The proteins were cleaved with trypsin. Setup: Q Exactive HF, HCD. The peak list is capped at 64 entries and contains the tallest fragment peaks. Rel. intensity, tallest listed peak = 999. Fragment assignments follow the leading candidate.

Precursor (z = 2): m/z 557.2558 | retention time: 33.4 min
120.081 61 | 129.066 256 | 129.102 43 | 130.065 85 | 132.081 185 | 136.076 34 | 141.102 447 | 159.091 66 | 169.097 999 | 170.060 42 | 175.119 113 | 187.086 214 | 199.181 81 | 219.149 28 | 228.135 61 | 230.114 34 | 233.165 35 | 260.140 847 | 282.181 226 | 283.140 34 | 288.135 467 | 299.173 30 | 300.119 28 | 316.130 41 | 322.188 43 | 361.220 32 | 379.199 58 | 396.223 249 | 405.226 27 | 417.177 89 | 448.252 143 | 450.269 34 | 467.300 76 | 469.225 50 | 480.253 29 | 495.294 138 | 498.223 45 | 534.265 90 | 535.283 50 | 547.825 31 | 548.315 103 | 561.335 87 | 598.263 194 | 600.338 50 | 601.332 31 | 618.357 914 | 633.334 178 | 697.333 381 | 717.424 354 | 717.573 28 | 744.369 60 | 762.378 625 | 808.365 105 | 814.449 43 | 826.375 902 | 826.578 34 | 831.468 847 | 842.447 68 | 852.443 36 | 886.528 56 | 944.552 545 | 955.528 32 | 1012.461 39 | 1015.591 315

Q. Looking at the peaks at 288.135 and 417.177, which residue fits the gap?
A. The peaks are 129.042 apart, matching glutamate (E) with residue mass 129.043.

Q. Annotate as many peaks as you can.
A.
ion	m/z
y1	175.119
y2	322.188
y3	469.225
y4	598.263
y5	697.333
y6	826.375
y7	1012.461
b2	288.135
b3	417.177
y3-CH4SO	405.226
y4-CH4SO	534.265
y5-CH4SO	633.334
y6-CH4SO	762.378
y6-H2O	808.365
y7-NH3++	498.223
a2	260.140
imm(F)	120.081
imm(W)	159.091

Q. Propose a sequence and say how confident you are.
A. TWEVEM[+15.9949]FR (high, 99%)

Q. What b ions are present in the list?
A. b2 and b3.

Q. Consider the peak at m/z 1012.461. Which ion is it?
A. Ion y7 is the peak at m/z 1012.461: the last 7 residues (WEVEMFR), charge 1+.

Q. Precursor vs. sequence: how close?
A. From the calculated m/z, 557.2553, an error of +0.9 ppm follows.

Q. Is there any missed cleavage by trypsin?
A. Missed sites: 0.